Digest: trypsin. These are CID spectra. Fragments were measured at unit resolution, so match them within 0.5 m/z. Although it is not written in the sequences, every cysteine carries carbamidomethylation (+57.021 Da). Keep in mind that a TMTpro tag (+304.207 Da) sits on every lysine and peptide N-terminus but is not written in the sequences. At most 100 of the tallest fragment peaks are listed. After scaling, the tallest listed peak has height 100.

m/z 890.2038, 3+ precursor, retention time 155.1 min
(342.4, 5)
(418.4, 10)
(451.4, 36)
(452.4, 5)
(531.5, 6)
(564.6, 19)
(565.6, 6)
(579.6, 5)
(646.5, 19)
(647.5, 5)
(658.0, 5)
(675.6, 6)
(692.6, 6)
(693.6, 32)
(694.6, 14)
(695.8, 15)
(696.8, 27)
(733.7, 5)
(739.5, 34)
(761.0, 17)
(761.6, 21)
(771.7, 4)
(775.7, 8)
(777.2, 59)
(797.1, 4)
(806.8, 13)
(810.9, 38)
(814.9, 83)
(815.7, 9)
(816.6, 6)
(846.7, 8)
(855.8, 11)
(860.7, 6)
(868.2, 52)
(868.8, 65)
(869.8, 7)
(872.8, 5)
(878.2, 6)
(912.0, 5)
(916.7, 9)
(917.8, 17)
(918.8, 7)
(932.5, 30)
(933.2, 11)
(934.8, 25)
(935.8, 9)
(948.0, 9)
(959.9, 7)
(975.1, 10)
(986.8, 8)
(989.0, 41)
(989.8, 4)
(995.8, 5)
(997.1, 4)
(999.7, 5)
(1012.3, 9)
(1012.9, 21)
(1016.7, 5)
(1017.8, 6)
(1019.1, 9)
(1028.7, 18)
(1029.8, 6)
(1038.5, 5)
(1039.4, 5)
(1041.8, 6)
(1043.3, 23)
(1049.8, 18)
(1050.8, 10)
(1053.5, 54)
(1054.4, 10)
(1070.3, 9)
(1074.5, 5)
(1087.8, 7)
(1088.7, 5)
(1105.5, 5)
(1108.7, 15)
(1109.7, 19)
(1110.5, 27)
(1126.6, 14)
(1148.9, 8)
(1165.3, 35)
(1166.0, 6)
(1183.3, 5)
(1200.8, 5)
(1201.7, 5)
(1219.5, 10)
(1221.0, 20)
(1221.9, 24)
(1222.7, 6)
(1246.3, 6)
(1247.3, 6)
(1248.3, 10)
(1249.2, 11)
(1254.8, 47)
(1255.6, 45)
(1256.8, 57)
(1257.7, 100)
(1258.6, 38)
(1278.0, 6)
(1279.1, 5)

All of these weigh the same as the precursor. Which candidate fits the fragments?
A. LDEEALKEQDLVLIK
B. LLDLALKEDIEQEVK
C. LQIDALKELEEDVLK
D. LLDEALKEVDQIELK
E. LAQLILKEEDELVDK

D, that is, LLDEALKEVDQIELK. How many b and y ions match? 7 for A, 11 for B, 11 for C, 27 for D and 5 for E.

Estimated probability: 0.99
Peak identities:
418.4 → b1
451.4 → y1
452.4 → y1 iso1
531.5 → b2
564.6 → y2
565.6 → y2 iso1
646.5 → b3
647.5 → b3 iso1
693.6 → y3
694.6 → y3 iso1
696.8 → b7(2+)
761.0 → b8(2+)
775.7 → b4
806.8 → y4
810.9 → b9(2+)
855.8 → y9(2+)
868.2 → b10(2+)
916.7 → y5-18
932.5 → b11(2+)
934.8 → y5
935.8 → y5 iso1
948.0 → y11(2+)
959.9 → b6
989.0 → b12(2+)
1012.3 → y12(2+)
1049.8 → y6
1050.8 → y6 iso1
1053.5 → b13(2+)
1109.7 → b14(2+)
1126.6 → y14(2+)
1148.9 → y7